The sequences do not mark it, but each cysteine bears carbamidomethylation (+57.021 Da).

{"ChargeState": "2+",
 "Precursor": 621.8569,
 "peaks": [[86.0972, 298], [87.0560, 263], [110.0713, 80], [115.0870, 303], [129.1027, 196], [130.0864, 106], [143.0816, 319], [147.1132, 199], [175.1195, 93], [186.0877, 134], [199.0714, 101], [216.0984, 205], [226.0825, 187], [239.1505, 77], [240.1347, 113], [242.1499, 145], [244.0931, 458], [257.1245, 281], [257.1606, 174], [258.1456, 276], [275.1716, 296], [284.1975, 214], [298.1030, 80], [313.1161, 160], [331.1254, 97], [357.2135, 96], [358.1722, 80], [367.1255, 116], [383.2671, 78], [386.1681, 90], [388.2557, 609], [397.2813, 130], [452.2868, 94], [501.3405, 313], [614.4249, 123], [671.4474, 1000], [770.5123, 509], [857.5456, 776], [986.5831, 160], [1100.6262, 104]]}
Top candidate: AANESVGLILQK
ID confidence: 99%
Runners-up: none
Molecular formula: C54H95N15O18; Calculated mass: 1241.6980 Da; Backbone bonds with an ion: 10 of 11; From protein: UDP-N-acetylglucosamine diphosphorylase (BJF96_g807, A0A2J8F5S4); Position in protein: 310-321; Organism: Verticillium dahliae; Neutral mass: 1241.699 Da; Residues whose order the peaks leave open: none
What each peak is: 86.0972: L/I immonium; 87.0560: N immonium; 115.0870: a2; 129.1027: y1-H2O; 130.0864: y1-NH3; 143.0816: b2; 147.1132: y1; 186.0877: int. AN; 216.0984: int. NE-CO; 226.0825: int. NE-H2O; 242.1499: int. LQ; 244.0931: int. NE; 257.1245: b3; 257.1606: y2-H2O; 258.1456: y2-NH3; 275.1716: y2; 284.1975: int. GLI; 313.1161: int. NES-H2O; 331.1254: int. NES; 357.2135: int. SVGL; 358.1722: a4; 383.2671: int. VGLI; 386.1681: b4; 388.2557: y3; 397.2813: int. GLIL; 501.3405: y4; 614.4249: y5; 671.4474: y6; 770.5123: y7; 857.5456: y8; 986.5831: y9; 1100.6262: y10

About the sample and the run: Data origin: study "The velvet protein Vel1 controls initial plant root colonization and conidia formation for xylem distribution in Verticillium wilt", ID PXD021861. Material from Verticillium dahliae JR2 was analysed. Experimental condition: strain: JR2; material: mycelium; medium: potato dextrose medium; time: 72 h growth; extract: GFP-Trap affinity pull-down. Cleaved with trypsin. Recorded on Q Exactive HF. Charge deconvolution was applied to those fragments whose charge was readable.